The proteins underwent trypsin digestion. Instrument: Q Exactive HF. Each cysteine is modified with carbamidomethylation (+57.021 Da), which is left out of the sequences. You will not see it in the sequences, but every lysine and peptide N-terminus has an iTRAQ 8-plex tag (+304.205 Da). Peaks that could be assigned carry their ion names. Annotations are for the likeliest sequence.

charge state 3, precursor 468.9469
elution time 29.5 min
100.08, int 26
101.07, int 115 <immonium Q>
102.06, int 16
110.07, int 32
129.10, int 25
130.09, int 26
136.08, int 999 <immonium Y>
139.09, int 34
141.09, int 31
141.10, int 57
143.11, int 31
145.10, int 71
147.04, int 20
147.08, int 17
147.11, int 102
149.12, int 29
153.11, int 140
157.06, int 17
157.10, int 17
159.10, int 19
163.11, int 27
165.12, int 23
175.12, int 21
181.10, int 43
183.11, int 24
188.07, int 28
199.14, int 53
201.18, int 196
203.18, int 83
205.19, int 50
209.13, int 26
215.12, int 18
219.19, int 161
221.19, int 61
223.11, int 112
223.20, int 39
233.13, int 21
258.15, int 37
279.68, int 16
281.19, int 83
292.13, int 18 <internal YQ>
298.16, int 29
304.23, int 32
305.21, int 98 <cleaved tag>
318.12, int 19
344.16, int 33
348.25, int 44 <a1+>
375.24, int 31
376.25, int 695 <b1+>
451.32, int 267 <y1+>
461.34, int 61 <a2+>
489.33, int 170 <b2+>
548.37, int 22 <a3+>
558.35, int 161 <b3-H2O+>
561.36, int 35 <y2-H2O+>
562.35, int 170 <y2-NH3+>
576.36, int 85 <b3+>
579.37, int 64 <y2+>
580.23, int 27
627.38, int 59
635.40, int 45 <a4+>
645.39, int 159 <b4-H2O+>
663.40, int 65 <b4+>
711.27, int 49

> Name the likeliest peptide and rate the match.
{"ALSSYQK": "very high"}